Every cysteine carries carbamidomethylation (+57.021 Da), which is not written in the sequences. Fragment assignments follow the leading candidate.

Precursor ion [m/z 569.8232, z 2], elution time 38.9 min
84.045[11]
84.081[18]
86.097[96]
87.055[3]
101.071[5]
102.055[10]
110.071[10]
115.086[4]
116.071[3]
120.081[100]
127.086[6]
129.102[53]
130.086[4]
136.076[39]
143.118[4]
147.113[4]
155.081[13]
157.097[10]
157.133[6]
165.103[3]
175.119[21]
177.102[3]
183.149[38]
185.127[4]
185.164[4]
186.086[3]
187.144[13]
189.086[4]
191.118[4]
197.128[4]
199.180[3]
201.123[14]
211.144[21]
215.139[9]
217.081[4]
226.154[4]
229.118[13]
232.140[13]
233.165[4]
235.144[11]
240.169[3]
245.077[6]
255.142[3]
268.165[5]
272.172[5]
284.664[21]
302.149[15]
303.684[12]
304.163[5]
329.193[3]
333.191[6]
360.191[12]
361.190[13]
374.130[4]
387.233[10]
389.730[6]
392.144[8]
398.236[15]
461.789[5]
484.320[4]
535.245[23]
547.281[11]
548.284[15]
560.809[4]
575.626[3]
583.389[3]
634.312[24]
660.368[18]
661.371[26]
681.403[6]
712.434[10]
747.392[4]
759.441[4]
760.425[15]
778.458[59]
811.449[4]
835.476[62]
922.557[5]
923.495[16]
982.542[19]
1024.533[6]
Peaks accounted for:
* 175.119 = y1 +R
* 272.172 = y2 +P
* 329.193 = y3 +G
* 284.664 = y6++ +PAA
* 681.403 = y7 +L
* 778.458 = y8 +P
* 389.730 = y8++
* 835.476 = y9 +G
* 982.542 = y10 +F
* 157.097 = b2 +GV
* 304.163 = b3 +F
* 361.190 = b4 +G
* 255.142 = y2-NH3
* 129.102 = a2
* 333.191 = a4
* 560.809 = prec-H2O++
* 127.086 = GP-CO internal
* 155.081 = GP internal
* 183.149 = PL-CO internal
* 211.144 = PL internal
* 268.165 = GPL internal
* 302.149 = FGP internal
* 86.097 = imm L/I
* 120.081 = imm F
Likeliest peptide: GVFGPLPAAGPR [99%]
Molecular formula: C53H83N15O13
Intensity explained: 54%
Backbone bonds with an ion: 8 of 11
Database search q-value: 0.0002
Residues the ladder does not order: G1-V2, P7-A9

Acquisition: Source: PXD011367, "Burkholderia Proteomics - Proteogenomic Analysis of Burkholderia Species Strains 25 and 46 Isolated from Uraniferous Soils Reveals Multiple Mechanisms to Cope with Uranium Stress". The sample was sourced from Burkholderia sp. H5.7(2011). Sample conditions: strain: SRS-46; genome: SAMN08567954; material: cells; treatment: untreated (no uranium); dose: 0 µM uranium; time: 1 day; medium: 4 M medium with 0.04% yeast extract. Enzyme: trypsin. The mass spectrometer was Q Exactive.